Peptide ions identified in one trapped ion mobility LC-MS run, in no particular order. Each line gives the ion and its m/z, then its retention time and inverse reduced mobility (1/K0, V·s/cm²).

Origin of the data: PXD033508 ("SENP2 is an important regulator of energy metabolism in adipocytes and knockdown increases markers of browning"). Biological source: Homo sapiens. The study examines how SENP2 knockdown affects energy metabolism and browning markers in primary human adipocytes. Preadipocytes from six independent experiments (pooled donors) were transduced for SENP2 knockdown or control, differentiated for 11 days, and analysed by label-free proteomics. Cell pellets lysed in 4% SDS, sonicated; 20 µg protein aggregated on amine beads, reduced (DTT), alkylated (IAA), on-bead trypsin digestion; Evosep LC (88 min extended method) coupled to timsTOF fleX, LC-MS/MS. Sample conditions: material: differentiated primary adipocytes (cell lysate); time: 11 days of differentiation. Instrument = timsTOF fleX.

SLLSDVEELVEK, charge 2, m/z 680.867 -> 1/K0 0.949, RT 79.8 min
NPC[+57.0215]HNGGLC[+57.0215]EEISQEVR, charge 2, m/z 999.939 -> 1/K0 1.113, RT 25.6 min
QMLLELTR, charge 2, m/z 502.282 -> 1/K0 0.865, RT 38.2 min
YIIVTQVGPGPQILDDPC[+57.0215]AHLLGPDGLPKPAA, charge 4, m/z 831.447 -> 1/K0 0.939, RT 66.1 min
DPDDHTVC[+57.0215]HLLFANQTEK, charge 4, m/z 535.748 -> 1/K0 0.814, RT 33.7 min
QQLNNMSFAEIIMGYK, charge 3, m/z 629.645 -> 1/K0 0.875, RT 76.5 min
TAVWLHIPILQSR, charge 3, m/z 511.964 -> 1/K0 0.758, RT 61.0 min
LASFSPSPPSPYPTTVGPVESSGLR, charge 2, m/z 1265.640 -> 1/K0 1.275, RT 45.2 min
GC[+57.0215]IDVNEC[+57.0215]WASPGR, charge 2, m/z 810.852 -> 1/K0 1.010, RT 29.8 min
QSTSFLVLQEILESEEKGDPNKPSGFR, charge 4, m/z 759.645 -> 1/K0 0.941, RT 66.0 min
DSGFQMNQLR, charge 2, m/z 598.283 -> 1/K0 0.873, RT 26.3 min
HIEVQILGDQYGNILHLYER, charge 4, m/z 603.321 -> 1/K0 0.873, RT 59.9 min